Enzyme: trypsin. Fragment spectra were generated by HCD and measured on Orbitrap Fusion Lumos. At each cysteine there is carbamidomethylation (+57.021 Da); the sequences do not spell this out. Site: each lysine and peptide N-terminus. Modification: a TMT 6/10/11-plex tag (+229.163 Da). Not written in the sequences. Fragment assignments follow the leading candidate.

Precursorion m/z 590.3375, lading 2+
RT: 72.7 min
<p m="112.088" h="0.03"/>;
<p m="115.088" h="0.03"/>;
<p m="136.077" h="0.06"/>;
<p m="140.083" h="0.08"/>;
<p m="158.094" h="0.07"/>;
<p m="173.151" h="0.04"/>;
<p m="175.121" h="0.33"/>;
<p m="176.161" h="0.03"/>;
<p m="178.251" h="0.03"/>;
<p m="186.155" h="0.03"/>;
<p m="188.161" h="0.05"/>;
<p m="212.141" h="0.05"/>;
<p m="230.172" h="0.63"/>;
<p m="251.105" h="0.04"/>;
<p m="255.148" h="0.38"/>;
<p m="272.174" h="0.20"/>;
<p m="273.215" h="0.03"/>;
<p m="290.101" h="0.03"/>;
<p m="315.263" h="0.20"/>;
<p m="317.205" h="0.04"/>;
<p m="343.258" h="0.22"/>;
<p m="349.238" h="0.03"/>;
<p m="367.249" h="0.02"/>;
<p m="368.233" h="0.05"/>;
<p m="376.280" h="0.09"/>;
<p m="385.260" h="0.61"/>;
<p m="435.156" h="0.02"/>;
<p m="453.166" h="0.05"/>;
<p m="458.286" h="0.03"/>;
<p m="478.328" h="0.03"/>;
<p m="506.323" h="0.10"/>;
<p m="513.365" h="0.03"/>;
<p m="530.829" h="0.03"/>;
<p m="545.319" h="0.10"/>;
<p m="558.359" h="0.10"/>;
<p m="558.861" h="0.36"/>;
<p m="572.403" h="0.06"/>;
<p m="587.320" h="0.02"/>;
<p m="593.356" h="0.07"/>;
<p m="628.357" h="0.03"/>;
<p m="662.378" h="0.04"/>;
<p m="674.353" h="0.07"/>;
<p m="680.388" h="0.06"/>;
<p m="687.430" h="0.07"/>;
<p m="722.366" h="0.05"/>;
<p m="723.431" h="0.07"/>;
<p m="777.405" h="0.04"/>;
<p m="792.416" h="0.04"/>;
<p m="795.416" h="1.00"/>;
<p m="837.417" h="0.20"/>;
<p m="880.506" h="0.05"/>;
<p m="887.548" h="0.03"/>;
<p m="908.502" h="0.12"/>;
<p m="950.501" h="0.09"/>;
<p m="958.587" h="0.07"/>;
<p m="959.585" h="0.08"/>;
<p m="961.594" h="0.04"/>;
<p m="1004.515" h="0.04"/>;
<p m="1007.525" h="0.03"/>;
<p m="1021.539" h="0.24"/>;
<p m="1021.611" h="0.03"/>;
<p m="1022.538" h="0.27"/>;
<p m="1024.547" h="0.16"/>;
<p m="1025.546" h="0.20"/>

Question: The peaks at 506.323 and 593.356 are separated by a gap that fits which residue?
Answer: Measured gap 87.033 versus residue mass 87.032: a match to serine (S).

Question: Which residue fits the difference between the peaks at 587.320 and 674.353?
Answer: The gap equals 87.033 and corresponds to serine (S), which has a residue mass of 87.032.

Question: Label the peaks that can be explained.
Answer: {"112.088": "imm(R-NH3)", "136.077": "imm(Y)", "158.094": "y1-NH3", "175.121": "y1", "230.172": "tag ion", "251.105": "int. YS", "255.148": "y2-NH3", "272.174": "y2", "290.101": "int. SSD", "315.263": "a1", "343.258": "b1", "367.249": "y3-H2O", "368.233": "y3-NH3", "385.260": "y3", "453.166": "int. YSSD", "478.328": "a2", "506.323": "b2", "587.320": "y5", "593.356": "b3", "662.378": "b4-H2O", "674.353": "y6", "680.388": "b4", "777.405": "b5-H2O", "795.416": "b5", "837.417": "y7", "880.506": "a6", "908.502": "b6"}

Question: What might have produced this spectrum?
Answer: IYSSDLPR, 0.99

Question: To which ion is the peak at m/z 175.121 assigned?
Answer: That peak, m/z 175.121, is y1: the last residue (R), charge 1+.

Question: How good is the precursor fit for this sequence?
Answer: Compared with the calculated m/z (590.3322), the error amounts to +9.0 ppm.

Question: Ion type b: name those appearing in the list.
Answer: b1, b2, b3, b4, b5 and b6.

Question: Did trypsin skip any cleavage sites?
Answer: No, none.